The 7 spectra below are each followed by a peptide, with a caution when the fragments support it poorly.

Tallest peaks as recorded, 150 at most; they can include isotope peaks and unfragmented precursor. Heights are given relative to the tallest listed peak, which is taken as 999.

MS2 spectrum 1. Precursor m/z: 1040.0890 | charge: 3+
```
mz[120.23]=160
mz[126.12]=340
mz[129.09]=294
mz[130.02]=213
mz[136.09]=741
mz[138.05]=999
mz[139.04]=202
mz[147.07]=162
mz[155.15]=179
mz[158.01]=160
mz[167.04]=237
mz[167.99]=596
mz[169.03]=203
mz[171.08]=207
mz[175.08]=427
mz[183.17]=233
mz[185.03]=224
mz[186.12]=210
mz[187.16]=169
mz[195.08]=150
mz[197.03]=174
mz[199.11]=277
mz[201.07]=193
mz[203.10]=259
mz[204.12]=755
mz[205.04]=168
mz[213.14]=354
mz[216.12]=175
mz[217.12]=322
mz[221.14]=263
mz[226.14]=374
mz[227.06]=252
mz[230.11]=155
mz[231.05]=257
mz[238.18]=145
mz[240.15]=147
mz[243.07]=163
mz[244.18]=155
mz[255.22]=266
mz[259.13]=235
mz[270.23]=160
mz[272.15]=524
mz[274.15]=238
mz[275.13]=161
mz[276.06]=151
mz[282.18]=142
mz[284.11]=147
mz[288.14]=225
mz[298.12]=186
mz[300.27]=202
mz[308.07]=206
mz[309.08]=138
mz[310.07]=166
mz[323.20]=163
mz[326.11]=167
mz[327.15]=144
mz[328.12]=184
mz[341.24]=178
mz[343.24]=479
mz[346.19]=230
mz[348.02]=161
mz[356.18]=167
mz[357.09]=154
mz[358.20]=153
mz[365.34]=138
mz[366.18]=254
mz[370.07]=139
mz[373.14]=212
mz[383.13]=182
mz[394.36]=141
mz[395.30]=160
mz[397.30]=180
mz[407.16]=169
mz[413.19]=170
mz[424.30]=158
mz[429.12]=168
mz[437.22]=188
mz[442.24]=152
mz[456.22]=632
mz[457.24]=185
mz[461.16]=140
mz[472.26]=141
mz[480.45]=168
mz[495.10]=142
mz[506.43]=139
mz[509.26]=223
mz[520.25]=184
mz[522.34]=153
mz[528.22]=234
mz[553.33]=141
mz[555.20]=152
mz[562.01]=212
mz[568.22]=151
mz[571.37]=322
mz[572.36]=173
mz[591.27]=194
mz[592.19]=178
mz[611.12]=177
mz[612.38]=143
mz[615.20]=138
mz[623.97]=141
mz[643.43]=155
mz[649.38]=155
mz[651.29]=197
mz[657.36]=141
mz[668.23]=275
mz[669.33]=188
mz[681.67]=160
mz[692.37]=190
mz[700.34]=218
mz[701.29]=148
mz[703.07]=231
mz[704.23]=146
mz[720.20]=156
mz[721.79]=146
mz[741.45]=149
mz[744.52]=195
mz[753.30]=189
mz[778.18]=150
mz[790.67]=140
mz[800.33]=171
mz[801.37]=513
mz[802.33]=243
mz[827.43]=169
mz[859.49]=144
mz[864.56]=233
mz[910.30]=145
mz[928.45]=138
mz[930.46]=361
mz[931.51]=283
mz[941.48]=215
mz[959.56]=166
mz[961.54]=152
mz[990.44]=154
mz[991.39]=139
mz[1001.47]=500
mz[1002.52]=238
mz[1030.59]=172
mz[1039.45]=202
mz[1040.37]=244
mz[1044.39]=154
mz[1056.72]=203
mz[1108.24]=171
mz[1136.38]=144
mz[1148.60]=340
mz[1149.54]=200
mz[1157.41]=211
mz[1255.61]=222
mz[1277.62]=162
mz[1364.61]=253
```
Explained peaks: no ion series assigned
Leading candidate: no reliable match

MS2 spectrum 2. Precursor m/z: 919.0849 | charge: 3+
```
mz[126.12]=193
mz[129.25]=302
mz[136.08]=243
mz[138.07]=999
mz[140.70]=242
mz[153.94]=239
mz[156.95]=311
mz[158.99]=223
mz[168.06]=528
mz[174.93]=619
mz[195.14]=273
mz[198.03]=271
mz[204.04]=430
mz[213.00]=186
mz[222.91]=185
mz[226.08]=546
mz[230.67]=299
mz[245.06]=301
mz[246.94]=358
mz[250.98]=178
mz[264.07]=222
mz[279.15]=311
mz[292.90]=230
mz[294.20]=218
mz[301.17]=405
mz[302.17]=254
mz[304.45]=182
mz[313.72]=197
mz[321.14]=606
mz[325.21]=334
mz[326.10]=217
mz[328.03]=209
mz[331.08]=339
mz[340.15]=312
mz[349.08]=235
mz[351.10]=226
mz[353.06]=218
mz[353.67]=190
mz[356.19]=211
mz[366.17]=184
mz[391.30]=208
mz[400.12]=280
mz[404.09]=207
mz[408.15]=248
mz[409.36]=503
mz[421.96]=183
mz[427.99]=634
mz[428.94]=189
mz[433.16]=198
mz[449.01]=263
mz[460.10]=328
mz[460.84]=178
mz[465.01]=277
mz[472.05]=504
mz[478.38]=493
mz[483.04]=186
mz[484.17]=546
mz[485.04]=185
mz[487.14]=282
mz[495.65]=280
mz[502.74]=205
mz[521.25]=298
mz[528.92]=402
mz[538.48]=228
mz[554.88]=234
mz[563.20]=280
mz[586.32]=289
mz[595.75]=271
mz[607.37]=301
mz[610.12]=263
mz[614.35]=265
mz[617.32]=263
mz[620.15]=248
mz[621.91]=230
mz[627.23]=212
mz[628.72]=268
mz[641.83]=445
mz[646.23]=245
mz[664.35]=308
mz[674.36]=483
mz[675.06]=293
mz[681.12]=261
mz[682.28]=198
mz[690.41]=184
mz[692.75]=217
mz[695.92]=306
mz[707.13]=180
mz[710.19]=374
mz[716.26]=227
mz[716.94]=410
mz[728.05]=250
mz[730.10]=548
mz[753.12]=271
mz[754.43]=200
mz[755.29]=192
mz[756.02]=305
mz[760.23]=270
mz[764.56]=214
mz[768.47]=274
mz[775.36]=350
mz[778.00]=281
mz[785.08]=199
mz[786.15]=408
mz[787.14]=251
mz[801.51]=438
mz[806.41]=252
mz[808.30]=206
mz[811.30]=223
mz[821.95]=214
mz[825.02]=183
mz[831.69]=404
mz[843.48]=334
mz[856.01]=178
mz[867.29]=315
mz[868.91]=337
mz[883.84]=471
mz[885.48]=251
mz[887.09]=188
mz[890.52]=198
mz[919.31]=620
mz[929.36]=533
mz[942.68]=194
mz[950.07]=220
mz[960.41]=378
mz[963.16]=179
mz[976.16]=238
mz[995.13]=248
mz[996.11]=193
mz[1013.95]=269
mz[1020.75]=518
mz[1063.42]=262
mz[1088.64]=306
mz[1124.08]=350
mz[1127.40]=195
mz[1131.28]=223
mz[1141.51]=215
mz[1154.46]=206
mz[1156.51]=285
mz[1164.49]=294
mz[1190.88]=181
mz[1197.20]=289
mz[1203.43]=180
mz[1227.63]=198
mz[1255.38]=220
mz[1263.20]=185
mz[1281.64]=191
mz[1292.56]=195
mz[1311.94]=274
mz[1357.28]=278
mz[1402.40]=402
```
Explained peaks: no ion series assigned
Leading candidate: unassigned

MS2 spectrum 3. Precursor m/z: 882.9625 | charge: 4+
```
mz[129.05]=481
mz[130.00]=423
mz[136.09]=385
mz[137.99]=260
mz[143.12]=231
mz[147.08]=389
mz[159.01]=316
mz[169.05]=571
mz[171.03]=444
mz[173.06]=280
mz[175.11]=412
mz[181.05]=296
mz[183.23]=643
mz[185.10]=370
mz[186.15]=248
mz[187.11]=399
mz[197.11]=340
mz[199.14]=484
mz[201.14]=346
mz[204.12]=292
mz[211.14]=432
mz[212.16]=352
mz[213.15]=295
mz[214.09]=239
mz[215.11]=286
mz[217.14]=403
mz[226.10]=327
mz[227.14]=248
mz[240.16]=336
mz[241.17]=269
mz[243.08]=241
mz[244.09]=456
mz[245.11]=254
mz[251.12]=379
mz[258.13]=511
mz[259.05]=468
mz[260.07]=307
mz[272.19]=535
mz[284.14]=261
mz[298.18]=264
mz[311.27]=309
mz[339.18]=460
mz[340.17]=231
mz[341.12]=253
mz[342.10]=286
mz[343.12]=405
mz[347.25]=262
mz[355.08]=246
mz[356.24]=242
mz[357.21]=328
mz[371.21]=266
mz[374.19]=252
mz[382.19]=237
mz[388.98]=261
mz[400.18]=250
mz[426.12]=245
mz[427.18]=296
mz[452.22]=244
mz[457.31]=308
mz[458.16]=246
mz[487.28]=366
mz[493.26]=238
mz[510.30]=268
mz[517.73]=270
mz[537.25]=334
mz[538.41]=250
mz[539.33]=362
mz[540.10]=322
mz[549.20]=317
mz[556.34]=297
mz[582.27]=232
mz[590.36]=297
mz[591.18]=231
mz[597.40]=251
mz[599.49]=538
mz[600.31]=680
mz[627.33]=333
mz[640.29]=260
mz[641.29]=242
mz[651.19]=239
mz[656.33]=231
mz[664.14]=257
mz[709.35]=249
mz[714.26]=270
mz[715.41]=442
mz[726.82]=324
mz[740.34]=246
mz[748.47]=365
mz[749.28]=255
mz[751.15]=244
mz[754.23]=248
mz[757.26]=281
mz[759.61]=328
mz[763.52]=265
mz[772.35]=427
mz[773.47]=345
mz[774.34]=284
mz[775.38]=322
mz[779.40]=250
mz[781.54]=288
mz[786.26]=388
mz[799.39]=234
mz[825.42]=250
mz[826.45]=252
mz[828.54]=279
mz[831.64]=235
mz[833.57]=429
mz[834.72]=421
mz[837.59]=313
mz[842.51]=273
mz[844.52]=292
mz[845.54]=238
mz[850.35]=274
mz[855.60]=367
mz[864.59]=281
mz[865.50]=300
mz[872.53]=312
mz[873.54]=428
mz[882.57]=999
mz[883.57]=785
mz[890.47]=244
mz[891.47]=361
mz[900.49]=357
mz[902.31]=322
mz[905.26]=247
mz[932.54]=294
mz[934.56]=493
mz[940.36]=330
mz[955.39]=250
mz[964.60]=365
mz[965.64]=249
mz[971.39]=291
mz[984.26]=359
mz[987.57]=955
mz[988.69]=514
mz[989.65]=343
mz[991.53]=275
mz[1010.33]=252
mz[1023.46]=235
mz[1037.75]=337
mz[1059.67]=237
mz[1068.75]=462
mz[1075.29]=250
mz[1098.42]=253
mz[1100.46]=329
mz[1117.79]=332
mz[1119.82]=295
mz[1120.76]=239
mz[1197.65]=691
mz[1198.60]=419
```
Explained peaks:
ion	m/z
y1 +R	175.11
y2 +P	272.19
y3 +Q	400.18
y4 +S	487.28
y5 +L	600.31
y6 +D	715.41
y7 +G	772.35
y8 +Q	900.49
y9 +S	987.57
y10 +L	1100.46
y11 +P	1197.65
b3 +VAS	258.13
b21^2	1068.75
y3-H2O	382.19
a2	143.12
y9 M+1	988.69
y11 M+1	1198.60
Leading candidate: VASPLS[+79.9663]PTSLTHTSRPPAALAPVPLSQGDLSQPR
Probability correct: 65%
Other candidates: VAS[+79.9663]PLSPTSLTHTSRPPAALAPVPLSQGDLSQPR (20%); VASPLSPTS[+79.9663]LTHTSRPPAALAPVPLSQGDLSQPR (5%)

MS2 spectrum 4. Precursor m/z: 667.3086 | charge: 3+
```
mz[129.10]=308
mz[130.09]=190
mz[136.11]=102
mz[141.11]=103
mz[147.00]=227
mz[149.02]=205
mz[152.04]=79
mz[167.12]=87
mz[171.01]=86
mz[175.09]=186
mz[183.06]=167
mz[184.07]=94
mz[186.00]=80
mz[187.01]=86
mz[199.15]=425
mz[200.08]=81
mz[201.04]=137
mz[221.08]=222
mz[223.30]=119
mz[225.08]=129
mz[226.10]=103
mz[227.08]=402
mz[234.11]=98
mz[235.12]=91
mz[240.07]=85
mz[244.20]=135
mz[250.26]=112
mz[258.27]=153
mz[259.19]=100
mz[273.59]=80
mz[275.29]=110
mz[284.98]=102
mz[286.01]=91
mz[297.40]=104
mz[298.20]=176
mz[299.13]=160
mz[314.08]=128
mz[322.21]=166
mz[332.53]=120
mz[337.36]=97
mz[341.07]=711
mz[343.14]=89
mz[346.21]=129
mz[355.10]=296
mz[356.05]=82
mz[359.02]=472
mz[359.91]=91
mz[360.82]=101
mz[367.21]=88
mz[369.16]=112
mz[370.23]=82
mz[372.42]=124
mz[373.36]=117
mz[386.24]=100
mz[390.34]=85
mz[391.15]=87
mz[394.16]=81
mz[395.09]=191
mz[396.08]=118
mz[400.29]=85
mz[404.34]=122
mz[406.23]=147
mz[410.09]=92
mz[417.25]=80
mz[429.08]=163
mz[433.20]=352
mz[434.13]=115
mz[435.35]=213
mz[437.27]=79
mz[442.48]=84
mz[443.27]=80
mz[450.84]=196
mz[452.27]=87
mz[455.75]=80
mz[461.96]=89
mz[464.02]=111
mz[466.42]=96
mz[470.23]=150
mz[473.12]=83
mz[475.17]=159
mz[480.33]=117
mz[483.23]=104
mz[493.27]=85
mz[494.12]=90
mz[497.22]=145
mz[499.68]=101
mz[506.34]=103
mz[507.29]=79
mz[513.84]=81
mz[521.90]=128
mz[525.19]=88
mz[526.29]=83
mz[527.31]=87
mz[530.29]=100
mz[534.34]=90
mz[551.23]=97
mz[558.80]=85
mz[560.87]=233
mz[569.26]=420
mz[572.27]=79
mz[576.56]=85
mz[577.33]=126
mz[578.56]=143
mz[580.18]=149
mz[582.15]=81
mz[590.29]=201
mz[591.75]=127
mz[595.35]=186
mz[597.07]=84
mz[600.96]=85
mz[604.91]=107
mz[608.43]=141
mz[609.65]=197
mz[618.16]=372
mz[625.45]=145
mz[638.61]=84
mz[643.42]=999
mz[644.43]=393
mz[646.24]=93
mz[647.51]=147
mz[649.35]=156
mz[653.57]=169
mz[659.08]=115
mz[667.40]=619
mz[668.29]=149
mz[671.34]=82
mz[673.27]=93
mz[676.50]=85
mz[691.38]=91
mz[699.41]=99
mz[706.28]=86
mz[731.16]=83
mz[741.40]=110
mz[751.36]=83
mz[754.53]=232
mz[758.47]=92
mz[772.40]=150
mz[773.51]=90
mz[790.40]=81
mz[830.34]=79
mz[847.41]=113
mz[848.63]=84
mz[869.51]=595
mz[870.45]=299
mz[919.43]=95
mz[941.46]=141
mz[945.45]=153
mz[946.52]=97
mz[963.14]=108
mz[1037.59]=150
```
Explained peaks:
ion	m/z
y2 +QK	275.29
y3 +A	346.21
y4 +S	433.20
y6 +PI	643.42
y7 +E	772.40
y8 +P	869.51
y10 +PA	1037.59
b2 +SS	175.09
y1-H2O	129.10
y1 or a2	147.00
y4 M+1	434.13
y6 M+1	644.43
y7 M+1	773.51
y8 M+1	870.45
Leading candidate: SSTPSHGQT[+79.9663]PAPEPISAQK
Probability correct: 95%
Precursor mass error: -0.4 ppm

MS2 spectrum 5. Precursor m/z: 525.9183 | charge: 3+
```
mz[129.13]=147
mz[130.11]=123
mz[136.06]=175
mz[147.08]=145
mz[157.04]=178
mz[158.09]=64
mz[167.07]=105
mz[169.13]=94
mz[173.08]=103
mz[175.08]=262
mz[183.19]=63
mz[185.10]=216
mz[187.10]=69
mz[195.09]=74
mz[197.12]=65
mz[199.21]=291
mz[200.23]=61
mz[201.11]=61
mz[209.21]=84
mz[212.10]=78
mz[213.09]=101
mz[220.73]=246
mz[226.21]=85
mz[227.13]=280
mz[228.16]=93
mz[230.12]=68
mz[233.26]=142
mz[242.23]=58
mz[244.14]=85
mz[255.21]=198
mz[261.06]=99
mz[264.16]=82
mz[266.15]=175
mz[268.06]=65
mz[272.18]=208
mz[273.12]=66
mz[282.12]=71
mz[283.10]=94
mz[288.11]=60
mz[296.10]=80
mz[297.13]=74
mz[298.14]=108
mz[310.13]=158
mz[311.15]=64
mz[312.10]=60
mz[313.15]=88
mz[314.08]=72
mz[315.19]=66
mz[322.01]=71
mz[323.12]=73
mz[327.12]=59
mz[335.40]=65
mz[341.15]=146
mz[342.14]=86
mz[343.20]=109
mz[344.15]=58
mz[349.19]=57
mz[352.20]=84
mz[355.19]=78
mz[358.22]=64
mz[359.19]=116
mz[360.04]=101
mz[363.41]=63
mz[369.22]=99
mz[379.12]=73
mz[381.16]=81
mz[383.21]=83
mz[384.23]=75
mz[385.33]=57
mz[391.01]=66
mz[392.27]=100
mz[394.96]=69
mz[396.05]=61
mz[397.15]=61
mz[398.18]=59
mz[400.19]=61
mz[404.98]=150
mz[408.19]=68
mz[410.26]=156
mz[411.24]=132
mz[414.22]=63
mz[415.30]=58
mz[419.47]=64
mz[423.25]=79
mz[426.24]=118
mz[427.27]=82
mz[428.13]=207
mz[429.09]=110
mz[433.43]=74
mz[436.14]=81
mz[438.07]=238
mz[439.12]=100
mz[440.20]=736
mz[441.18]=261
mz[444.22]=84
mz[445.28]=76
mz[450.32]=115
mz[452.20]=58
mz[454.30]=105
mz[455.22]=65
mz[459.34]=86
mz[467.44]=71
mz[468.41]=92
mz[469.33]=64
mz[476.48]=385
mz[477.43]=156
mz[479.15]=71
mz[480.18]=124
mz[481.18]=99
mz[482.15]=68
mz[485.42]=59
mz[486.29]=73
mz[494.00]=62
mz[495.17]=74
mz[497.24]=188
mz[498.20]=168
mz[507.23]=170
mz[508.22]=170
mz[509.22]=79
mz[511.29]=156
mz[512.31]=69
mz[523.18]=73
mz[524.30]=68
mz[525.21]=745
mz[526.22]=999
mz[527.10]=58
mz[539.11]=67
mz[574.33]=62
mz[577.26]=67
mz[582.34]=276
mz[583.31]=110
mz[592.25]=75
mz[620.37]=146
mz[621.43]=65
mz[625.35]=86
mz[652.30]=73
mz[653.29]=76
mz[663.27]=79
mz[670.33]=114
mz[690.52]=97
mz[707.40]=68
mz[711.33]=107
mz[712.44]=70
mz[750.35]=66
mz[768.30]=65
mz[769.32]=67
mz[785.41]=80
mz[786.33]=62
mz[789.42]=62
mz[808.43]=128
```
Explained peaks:
ion	m/z
y1 +R	175.08
y2 +P	272.18
y3 +A	343.20
y4 +P	440.20
y4^2	220.73
y5 +A	511.29
y6 +A	582.34
y7 +E	711.33
y8 +P	808.43
b2 +IL	227.13
b7	768.30
a2	199.21
y4 M+1	441.18
y5 M+1	512.31
y6 M+1	583.31
Leading candidate: ILTGS[+79.9663]SEPEAAPAPR
Probability correct: 35%
Other candidates: ILTGSS[+79.9663]EPEAAPAPR (30%); ILT[+79.9663]GSSEPEAAPAPR (30%)

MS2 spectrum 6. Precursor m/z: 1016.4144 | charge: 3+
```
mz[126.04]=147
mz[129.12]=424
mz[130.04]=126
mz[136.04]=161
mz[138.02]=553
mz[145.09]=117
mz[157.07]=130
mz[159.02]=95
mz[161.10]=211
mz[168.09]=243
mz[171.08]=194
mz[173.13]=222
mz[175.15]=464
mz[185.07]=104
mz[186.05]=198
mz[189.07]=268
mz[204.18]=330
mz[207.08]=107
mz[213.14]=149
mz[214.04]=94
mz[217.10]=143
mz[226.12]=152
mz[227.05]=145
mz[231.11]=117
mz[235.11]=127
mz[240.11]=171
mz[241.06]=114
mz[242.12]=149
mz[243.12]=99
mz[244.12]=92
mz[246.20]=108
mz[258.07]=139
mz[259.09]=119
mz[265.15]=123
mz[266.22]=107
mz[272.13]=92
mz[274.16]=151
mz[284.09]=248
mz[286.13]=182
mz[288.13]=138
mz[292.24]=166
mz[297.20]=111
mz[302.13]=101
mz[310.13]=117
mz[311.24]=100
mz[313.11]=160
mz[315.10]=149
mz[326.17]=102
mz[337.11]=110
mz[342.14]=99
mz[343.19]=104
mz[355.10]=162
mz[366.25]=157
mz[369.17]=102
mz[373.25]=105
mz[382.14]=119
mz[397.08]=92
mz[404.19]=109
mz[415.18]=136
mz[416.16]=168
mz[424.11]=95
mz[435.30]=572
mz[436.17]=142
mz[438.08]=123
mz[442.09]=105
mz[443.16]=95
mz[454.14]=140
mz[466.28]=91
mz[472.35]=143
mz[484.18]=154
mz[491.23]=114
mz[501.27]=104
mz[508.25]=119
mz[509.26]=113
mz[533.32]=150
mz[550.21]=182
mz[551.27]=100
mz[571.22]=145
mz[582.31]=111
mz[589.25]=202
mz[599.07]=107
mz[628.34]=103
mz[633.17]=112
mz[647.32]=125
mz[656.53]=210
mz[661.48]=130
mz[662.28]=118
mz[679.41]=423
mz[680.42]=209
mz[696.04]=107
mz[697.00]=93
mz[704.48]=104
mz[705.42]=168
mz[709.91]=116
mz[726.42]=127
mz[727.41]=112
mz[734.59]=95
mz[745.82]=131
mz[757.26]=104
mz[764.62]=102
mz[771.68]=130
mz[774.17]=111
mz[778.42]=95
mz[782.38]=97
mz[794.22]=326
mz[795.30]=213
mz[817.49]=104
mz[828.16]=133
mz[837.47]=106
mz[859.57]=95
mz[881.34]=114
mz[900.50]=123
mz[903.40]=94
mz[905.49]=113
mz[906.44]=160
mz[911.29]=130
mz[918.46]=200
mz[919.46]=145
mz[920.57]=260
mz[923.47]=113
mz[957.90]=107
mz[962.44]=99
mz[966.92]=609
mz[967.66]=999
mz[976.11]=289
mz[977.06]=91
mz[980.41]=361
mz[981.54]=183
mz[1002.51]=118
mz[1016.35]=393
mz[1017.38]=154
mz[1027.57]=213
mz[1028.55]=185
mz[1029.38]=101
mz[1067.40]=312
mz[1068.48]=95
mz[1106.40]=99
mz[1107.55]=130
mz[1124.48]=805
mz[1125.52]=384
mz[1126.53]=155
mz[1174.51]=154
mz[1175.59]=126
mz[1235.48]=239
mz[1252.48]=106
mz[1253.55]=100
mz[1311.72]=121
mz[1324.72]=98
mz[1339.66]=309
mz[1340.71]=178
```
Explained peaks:
ion	m/z
y1 +R	175.15
y2 +I	288.13
y3 +F	435.30
y4 +D	550.21
y5 +E	679.41
y6 +D	794.22
y7 +E	923.47
y8 +G	980.41
y9 +S	1067.40
y10 +G	1124.48
y11 +Q	1252.48
y12 +S	1339.66
y16^2	920.57
y20^2	1174.51
b3 +TS[+79.9663]I	382.14
y1-H2O	157.07
y4-NH3	533.32
y7-NH3	906.44
b2-H3PO4	171.08
b17^2 or y8-H2O	962.44
Y immonium	136.04
y3 M+1	436.17
y5 M+1	680.42
y6 M+1	795.30
y8 M+1	981.54
y9 M+1	1068.48
y10 M+1	1125.52
y11 M+1	1253.55
y12 M+1	1340.71
Leading candidate: TS[+79.9663]IGSSSSEEYKQEDSQGSGEDEDFIR
Probability correct: 45%
Other candidates: TSIGS[+79.9663]SSSEEYKQEDSQGSGEDEDFIR (30%); T[+79.9663]SIGSSSSEEYKQEDSQGSGEDEDFIR (15%)

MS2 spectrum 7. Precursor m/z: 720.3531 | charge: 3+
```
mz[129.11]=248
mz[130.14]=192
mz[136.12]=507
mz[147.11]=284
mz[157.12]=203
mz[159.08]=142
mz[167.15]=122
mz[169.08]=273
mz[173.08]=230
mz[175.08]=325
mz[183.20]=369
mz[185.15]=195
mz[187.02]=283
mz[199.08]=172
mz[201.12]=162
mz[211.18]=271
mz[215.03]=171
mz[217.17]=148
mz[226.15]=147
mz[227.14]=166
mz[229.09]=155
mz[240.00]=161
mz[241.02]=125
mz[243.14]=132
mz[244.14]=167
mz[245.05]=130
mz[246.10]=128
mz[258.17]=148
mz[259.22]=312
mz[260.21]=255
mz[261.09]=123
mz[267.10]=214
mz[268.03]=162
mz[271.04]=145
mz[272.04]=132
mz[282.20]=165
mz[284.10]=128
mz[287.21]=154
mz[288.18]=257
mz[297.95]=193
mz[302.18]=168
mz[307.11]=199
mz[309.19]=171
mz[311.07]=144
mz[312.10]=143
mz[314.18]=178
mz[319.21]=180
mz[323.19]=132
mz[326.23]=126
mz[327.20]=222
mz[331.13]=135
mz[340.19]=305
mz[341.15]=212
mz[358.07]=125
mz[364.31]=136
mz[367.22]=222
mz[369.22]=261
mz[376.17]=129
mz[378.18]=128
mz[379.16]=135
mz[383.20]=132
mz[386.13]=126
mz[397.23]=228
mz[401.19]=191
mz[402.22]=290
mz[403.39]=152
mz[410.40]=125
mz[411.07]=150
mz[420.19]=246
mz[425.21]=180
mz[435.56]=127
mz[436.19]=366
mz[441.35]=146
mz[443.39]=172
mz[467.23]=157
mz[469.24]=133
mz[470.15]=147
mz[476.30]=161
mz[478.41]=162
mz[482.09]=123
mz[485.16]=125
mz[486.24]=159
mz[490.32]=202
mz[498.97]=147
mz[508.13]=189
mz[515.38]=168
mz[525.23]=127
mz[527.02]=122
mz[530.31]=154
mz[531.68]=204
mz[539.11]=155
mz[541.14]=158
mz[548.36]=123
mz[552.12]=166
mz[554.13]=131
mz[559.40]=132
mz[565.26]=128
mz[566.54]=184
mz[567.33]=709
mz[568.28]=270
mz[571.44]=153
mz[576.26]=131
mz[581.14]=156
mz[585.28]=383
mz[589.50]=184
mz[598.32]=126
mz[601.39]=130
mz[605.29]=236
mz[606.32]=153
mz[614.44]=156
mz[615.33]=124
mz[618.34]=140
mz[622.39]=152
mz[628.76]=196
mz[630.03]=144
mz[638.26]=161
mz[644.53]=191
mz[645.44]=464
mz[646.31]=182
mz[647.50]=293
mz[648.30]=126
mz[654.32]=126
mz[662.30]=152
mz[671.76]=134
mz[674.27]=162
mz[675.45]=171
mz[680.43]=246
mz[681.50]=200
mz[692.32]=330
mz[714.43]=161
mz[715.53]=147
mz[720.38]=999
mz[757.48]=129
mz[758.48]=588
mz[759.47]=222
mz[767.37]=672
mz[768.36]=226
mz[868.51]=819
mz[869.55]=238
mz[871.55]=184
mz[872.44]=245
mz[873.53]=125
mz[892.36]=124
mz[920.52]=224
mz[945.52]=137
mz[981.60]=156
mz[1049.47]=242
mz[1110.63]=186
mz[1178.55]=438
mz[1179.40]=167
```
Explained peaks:
ion	m/z
y1 +R	175.08
y3 +SG	319.21
y4 +T	420.19
y5 +F	567.33
y6 +L	680.43
y7 +S	767.37
y8 +T	868.51
y9 +L	981.60
y10 +E	1110.63
b2 +SR	244.14
b3 +T[+79.9663]	425.21
b8	920.52
b9 +E	1049.47
b10 +E	1178.55
y1-H2O	157.12
y3-NH3	302.18
b2-H2O	226.15
b2-NH3	227.14
b3-H3PO4	327.20
b5-H2O	605.29
b6-H2O	692.32
b9-H3PO4^2	476.30
a3	397.23
b9^2 or b5-H3PO4	525.23
y5 M+1	568.28
y7 M+1	768.36
y8 M+1	869.55
b10 M+1	1179.40
Leading candidate: SRT[+79.9663]PTSPLEELTSLFTSGR
Probability correct: 80%
Other candidates: SRTPTS[+79.9663]PLEELTSLFTSGR (15%)

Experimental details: Species of origin: Mus musculus. MS/MS acquired on Orbitrap Fusion Lumos. MS2 resolution: low (0.5 m/z tolerance).